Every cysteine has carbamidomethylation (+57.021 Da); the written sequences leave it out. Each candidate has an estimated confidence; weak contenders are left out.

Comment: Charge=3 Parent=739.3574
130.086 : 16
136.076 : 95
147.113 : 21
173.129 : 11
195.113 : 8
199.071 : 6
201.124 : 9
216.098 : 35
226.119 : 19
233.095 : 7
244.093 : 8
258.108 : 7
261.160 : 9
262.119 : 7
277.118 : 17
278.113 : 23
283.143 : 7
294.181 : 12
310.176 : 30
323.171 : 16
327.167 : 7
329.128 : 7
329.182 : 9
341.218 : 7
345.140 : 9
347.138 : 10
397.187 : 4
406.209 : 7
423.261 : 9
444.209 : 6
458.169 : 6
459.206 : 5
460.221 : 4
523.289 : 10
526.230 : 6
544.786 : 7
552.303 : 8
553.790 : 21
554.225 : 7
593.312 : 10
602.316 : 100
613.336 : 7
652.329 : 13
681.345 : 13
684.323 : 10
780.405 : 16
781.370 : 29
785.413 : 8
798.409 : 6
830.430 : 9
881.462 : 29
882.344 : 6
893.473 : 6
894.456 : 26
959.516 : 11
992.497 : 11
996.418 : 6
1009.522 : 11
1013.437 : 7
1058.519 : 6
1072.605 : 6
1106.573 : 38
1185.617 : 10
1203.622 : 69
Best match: GGYFEMTNIPPQTVEEIYK
Reliability: 0.99
Other possibilities: nothing close
PTMs: none; Calculated monoisotopic mass: 2215.0507 Da; Protein match: Alanine aminotransferase 2 (KK1_012566, A0A151TGW4); Measured neutral mass: 2215.050 Da; Order not shown by the fragments: G1-Y3, F4-E5, M6-I9, T13-V14
Peak annotations:
| m/z | ion |
|---|---|
| 130.086 | y1-NH3 |
| 136.076 | immonium Y |
| 147.113 | y1 |
| 173.129 | internal TV-CO |
| 195.113 | internal PP |
| 201.124 | internal TV |
| 216.098 | internal TN |
| 226.119 | internal PQ |
| 233.095 | internal MT |
| 277.118 | internal FE |
| 278.113 | b3 |
| 310.176 | y2 |
| 323.171 | internal PPQ |
| 327.167 | internal PQT |
| 329.128 | internal MTN-H2O |
| 329.182 | internal TNI |
| 347.138 | internal MTN |
| 423.261 | y3 |
| 459.206 | internal TVEE |
| 460.221 | internal MTNI |
| 523.289 | internal PPQTV |
| 526.230 | a5 |
| 544.786 | y9-H2O++ |
| 552.303 | y4 |
| 553.790 | y9++ |
| 554.225 | b5 |
| 593.312 | y10-H2O++ |
| 602.316 | y10++ |
| 652.329 | internal PPQTVE |
| 681.345 | y5 |
| 684.323 | internal PQTVEE |
| 881.462 | y7 |
| 882.344 | b8-H2O |
| 992.497 | y8-NH3 |
| 996.418 | b9-NH3 |
| 1009.522 | y8 |
| 1013.437 | b9 |
| 1106.573 | y9 |
| 1185.617 | y10-H2O |
| 1203.622 | y10 |

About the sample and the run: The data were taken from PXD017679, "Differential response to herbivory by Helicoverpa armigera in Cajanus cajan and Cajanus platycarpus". This one is from Cajanus cajan. Sample details: material: leaf. Enzyme used for proteolysis: trypsin. The experiment used Q Exactive HF as its mass spectrometer.